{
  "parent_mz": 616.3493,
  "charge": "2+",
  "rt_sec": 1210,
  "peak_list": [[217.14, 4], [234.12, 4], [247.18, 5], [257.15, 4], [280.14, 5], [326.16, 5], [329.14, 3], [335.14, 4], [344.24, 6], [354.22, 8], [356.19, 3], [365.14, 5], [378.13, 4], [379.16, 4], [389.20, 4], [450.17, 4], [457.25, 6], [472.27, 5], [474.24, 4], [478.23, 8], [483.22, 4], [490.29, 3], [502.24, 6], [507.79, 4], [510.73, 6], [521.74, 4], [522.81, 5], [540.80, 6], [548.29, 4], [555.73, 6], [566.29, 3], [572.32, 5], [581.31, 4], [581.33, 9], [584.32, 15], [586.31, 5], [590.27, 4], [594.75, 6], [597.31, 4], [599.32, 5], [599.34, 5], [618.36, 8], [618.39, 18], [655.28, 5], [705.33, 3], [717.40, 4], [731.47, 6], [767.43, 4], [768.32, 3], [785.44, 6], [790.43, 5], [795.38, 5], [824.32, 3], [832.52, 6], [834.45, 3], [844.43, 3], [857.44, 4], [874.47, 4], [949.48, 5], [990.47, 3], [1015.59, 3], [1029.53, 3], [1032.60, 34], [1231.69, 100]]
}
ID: AQAETIKIETK
Certainty: almost certain, 99%
PTMs: none
Bond coverage: 5 of 10
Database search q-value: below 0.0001
Taxon: Flavobacterium johnsoniae
Precursor neutral mass: 1230.684 Da
Order not fixed by the main ion series: A1-Q2, A3-E4, I8-K11
Assignments: 1231.69 p, 1032.60 y9, 618.39 y5, 731.47 y6, 832.52 y7, 572.32 y10-17(2+), 472.27 y4-18, 483.22 b5-18, 507.79 y9-18(2+), 490.29 y4

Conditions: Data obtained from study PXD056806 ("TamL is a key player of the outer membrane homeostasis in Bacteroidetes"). Biological source: Flavobacterium johnsoniae. Conditions of this sample: medium: CYE medium. Digest: trypsin. MS instrument: timsTOF Pro.